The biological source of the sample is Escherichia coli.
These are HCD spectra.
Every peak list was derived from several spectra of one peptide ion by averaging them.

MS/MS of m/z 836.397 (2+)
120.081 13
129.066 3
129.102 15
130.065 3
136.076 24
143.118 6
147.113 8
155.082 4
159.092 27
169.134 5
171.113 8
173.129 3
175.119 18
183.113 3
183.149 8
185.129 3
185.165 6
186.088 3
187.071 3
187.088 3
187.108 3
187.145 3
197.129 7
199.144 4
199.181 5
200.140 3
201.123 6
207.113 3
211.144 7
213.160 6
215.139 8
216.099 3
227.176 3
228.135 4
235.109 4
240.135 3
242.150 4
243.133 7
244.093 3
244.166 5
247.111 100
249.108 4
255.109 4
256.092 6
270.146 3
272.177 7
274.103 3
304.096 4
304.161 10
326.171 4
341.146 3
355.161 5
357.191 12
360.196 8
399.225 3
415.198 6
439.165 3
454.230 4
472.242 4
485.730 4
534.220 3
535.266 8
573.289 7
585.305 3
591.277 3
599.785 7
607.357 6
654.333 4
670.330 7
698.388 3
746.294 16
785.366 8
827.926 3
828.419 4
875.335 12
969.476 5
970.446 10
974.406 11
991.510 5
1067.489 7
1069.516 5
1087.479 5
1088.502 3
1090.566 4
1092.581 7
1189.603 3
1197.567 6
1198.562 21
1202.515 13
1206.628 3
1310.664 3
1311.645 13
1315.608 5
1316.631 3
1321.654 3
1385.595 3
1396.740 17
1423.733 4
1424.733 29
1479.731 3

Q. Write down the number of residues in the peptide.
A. A total of 14 residues.

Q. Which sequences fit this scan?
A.
#1 AVWIDLVEPDDDER (almost certain)

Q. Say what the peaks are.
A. y1 +R = 175.119, y2 +E = 304.161, y4 +DD = 534.220, y6 +PD = 746.294, y7 +E = 875.335, y8 +V = 974.406, y9 +L = 1087.479, y10 +D = 1202.515, y11 +I = 1315.608, b2 +AV = 171.113, b3 +W = 357.191, b5 +ID = 585.305, b6 +L = 698.388, a2 = 143.118, internal VEP = 326.171, internal WID = 415.198, Imm-W = 159.092, y11 isotope = 1316.631

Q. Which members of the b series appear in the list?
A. b2, b3, b5 and b6.

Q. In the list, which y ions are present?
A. y1, y2, y4, y6, y7, y8, y9, y10 and y11.